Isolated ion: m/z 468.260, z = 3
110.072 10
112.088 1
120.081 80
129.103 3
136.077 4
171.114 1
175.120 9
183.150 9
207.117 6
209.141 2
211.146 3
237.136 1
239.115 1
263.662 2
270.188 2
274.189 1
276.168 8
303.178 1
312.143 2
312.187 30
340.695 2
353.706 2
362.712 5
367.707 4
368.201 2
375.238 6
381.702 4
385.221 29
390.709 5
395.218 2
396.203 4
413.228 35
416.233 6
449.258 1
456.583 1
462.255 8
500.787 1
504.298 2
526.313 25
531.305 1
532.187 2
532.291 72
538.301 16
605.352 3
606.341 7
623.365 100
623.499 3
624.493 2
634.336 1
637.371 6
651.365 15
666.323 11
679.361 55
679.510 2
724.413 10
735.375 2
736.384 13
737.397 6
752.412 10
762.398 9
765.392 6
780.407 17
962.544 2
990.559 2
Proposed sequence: RLDFFTPLHTR 0.99
Chemical formula: C65H99N19O16 | Calculated monoisotopic mass: 1401.7517 Da | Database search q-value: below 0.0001 | Observed mass: 1401.758 Da | Order taken from the database: R1-D3
Interpreted peaks:
110.07	immonium H
112.09	immonium R-NH3
120.08	immonium F
175.12	y1
183.15	int. PL-CO
207.12	y3++
211.15	int. PL
239.12	int. HT
263.66	y4++
276.17	y2
303.18	y5-H2O++
312.19	y5++
353.71	y6-H2O++
362.71	y6++
381.70	b6-H2O++
385.22	b3
390.71	b6++
395.22	y3-H2O
396.20	y3-NH3
413.23	y3
462.26	prec-H2O+++
504.30	a4
526.31	y4
532.29	b4
605.35	y5-H2O
606.34	y5-NH3
623.37	y5
651.37	a5
679.36	b5
724.41	y6
752.41	a6
762.40	b6-H2O
780.41	b6

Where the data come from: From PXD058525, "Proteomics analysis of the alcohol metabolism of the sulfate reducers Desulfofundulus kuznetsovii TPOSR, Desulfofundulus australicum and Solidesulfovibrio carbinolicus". Recorded for this sample: material: cells; genotype: wild type; treatment: electron donor: methanol; dose: 20 mM; medium: sulfate basal medium with cobalt and vitamin B12; time: mid-exponential phase. Peptides were generated by digestion with trypsin. Recorded with HCD fragmentation (instrument: Orbitrap Exploris 480).